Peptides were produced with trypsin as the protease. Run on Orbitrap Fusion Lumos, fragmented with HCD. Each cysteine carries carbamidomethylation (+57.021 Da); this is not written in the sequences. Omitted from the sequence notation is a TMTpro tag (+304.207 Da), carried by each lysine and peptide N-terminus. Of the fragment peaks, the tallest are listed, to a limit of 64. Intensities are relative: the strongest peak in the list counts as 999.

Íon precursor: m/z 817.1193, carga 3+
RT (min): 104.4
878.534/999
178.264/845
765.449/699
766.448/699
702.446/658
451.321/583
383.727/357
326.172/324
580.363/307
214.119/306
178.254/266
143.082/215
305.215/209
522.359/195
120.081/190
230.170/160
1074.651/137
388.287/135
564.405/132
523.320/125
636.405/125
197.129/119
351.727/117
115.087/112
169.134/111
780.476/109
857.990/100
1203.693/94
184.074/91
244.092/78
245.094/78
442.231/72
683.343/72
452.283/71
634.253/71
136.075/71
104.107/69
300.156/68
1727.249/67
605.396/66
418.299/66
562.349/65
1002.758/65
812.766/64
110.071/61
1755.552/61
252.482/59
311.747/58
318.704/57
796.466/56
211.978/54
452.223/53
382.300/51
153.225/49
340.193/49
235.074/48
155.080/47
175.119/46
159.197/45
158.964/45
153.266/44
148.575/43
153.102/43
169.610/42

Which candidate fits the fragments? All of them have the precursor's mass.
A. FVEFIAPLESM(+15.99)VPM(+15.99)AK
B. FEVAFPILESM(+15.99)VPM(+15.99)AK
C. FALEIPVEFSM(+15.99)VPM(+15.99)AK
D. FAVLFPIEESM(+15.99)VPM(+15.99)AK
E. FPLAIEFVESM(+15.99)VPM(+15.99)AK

Option C. Per candidate, the matched b and y ions number 5 for A, 5 for B, 11 for C, 6 for D and 5 for E.

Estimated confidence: very high, 99%
Peak labels: F immonium 120.08, internal PV-CO 169.13, internal PV 197.13, internal SM(+15.99) 235.07, internal PM(+15.99) 245.09, whole tag 305.22, internal PVE 326.17, y4-CH4SO 2+ 351.73, y4 2+ 383.73, y1 451.32, b1 452.28, y2 522.36, b2 523.32, y3-CH4SO 605.40, b3 636.41, y4-CH4SO 702.45, b4 765.45, y4 766.45, b5 878.53, b7 1074.65, b8 1203.69